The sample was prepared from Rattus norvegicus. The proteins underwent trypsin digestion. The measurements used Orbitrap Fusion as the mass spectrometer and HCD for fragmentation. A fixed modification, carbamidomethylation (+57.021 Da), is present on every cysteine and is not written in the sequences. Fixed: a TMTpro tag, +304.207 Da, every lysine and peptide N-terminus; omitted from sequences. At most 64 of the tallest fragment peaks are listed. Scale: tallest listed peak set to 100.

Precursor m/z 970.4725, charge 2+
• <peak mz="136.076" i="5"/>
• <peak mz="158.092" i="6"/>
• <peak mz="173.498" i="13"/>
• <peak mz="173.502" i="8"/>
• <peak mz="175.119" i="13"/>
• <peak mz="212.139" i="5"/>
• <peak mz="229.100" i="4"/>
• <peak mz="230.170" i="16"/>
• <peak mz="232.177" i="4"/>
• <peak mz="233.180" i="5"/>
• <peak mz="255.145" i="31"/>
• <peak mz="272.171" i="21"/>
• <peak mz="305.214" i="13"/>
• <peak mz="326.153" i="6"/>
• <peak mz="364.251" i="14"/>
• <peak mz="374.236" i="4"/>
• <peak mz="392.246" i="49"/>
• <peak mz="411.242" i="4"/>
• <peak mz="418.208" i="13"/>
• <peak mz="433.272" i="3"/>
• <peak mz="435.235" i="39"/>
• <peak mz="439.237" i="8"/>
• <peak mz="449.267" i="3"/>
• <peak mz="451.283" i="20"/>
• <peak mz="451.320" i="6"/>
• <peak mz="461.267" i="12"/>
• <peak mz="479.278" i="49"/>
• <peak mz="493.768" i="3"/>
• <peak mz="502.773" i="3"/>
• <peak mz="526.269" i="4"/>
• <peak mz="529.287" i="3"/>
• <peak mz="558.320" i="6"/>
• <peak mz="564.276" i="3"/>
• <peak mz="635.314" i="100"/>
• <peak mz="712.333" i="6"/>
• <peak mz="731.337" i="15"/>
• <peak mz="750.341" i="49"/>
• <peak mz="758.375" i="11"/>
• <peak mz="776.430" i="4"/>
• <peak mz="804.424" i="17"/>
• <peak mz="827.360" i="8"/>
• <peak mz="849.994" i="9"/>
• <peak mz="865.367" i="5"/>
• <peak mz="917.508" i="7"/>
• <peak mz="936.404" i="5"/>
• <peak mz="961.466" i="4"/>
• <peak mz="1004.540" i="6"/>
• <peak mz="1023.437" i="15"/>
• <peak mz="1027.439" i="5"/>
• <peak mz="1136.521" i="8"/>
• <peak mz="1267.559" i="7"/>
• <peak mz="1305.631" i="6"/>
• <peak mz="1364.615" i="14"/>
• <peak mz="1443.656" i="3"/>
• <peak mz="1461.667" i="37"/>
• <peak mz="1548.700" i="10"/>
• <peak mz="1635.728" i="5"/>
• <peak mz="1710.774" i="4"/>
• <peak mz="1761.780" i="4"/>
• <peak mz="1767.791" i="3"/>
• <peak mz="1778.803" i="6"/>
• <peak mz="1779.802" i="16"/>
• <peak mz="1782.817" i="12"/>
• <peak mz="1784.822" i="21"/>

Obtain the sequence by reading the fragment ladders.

Precursor record: m/z 970.4725 | charge 2+ | neutral mass 1938.930 Da.

From the C-terminus, the y series, with water plus one proton (19.018) as its origin:
y1 175.119: +156.101 = R
y2 272.171: +97.052 = P
y3 435.235: +163.064 = Y
y4 564.276: +129.041 = E
y5 635.314: +71.038 = A
y6 750.341: +115.027 = D
y7 865.367: +115.026 = D
y8 936.404: +71.037 = A
y9 1023.437: +87.033 = S
y10 1136.521: +113.084 = L/I
y11 1267.559: +131.038 = M
y12 1364.615: +97.056 = P
y13 1461.667: +97.052 = P
y14 1548.700: +87.033 = S
Mass difference, last y ion to MH+: 391.24 = S with the terminal +304.21

We read the b series from the N-terminus, starting from a proton (1.007):
b1 392.246: +391.239 = S with the terminal +304.21
b2 479.278: +87.032 = S
b? 804.424: +325.146 = unidentified residues
b? 917.508: +113.084 = L/I
b? 1004.540: +87.032 = S
b? 1305.631: +301.091 = maybe D + W; order not shown

SSPPMLSADDAEYPR, calculated mass 1938.932 Da, is the peptide that was matched. The ladders do not distinguish L from I.

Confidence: 99%
Fragment matches:
- y1, 175.119
- y2, 272.171
- y3, 435.235
- y4, 564.276
- y5, 635.314
- y6, 750.341
- y7, 865.367
- y8, 936.404
- y9, 1023.437
- y10, 1136.521
- y11, 1267.559
- y12, 1364.615
- y13, 1461.667
- y13(2+), 731.337
- y14, 1548.700
- b1, 392.246
- b2, 479.278
- b5, 804.424
- b6, 917.508
- b7, 1004.540
- b10, 1305.631
- y1-NH3, 158.092
- y2-NH3, 255.145
- y3-NH3, 418.208
- y13-H2O, 1443.656
- b2-H2O, 461.267
- b3-H2O, 558.320
- a1, 364.251
- a2, 451.283
- a5, 776.430
- p-H2O(2+), 961.466
- int PM, 229.100
- int PPM, 326.153
- int PPML, 439.237
- int PPMLS, 526.269
- imm Y, 136.076
- whole tag, 305.214